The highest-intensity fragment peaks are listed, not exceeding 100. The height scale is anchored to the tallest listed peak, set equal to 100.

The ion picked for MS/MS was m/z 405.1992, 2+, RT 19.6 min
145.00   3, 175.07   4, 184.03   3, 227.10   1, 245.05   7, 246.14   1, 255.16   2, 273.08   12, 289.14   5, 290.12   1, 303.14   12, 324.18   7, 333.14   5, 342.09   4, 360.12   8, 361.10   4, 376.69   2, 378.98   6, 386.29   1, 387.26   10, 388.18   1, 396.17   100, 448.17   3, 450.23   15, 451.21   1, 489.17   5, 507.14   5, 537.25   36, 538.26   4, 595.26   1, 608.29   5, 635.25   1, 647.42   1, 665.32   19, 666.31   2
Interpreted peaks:
m/z 175.07: y1
m/z 303.14: y3
m/z 450.23: y4
m/z 537.25: y5
m/z 608.29: y6
m/z 665.32: y7
m/z 333.14: y7 2+
m/z 145.00: b2
m/z 273.08: b4
m/z 360.12: b5
m/z 507.14: b6
m/z 635.25: b8
m/z 324.18: y7-H2O 2+
m/z 184.03: b3-H2O
m/z 255.16: b4-H2O
m/z 342.09: b5-H2O
m/z 489.17: b6-H2O
m/z 245.05: a4
m/z 396.17: parent-H2O 2+
m/z 451.21: y4 isotope
m/z 538.26: y5 isotope
m/z 666.31: y7 isotope
Best candidate: GSGASFGAR (very high)
Calculated monoisotopic mass: 808.3828 Da; Intensity explained: 87%; Cleavages seen: 6 of 8; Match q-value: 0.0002; Neutral mass: 808.384 Da

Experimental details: Source species: Mycobacterium tuberculosis variant bovis BCG. Vesicle proteins (10 µg) separated by 12% SDS-PAGE, Coomassie stained, 4 gel pieces per lane excised, reduced, alkylated, trypsin in-gel digested; nanoLC-MS/MS on Orbitrap Velos Pro with Advance UHPLC. The sample: strain: BCG; material: membrane vesicles; extract: SDS-PAGE in-gel tryptic digest. Peptides were generated by digestion with trypsin. Spectra were acquired on LTQ Orbitrap Velos Pro. Fragment masses are of low resolution, good to about 0.5 m/z.